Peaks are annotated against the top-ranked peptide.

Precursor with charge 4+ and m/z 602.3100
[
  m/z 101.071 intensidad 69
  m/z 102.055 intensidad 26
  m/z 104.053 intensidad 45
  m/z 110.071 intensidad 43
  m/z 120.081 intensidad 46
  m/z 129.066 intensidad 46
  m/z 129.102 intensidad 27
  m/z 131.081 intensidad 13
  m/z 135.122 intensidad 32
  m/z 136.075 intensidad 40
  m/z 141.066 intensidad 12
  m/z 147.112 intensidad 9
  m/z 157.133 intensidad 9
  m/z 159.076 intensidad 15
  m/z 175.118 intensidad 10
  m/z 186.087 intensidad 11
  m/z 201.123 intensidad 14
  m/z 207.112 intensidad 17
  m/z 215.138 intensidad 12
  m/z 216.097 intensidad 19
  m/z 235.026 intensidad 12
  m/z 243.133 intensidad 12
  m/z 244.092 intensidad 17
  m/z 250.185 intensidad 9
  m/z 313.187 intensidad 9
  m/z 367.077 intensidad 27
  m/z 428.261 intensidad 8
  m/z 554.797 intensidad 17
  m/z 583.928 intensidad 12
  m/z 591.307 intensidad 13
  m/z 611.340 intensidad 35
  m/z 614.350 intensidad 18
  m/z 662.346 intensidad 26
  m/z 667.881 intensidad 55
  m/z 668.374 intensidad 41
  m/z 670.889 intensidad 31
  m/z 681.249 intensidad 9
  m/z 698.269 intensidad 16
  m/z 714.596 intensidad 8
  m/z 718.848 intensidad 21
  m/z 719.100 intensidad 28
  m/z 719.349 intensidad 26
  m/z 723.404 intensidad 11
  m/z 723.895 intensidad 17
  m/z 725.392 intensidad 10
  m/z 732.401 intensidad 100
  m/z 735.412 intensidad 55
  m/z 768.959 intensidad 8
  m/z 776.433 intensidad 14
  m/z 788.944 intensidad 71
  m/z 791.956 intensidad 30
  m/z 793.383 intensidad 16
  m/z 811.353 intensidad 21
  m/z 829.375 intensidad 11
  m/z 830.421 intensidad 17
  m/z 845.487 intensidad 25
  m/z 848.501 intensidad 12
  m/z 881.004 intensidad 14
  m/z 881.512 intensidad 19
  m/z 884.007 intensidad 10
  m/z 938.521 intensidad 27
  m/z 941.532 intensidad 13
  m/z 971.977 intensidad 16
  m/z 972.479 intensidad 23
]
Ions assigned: 101.071 = a2 | 102.055 = immonium E | 104.053 = immonium M | 129.066 = b2 | 129.102 = y1-18 | 147.112 = y1 | 186.087 = b3 | 554.797 = y9^2+ | 611.340 = y10^2+ | 667.881 = y11^2+ | 723.404 = y12-18^2+ | 723.895 = y12-17^2+ | 732.401 = y12^2+ | 788.944 = y13^2+ | 845.487 = y14^2+ | 881.004 = y15^2+ | 881.512 = y15^2+ M+1 | 938.521 = y16^2+
Proposed peptide: GAGTN(deam)EDALIEILTTRTSRQMK
Match confidence: fair
Close rivals: GAGTNEDALIEILTTRTSRQMK selected as M+1, speculative
The extra dalton could be deamidation or an isotope peak.
Protein: Annexin A3 (ANXA3, P12429)
Protein positions: 105-126
Taxon: Homo sapiens
Measured neutral mass: 2405.211 Da

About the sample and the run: The biological source of the sample is Homo sapiens. Protease used: trypsin. Fragmentation used: HCD.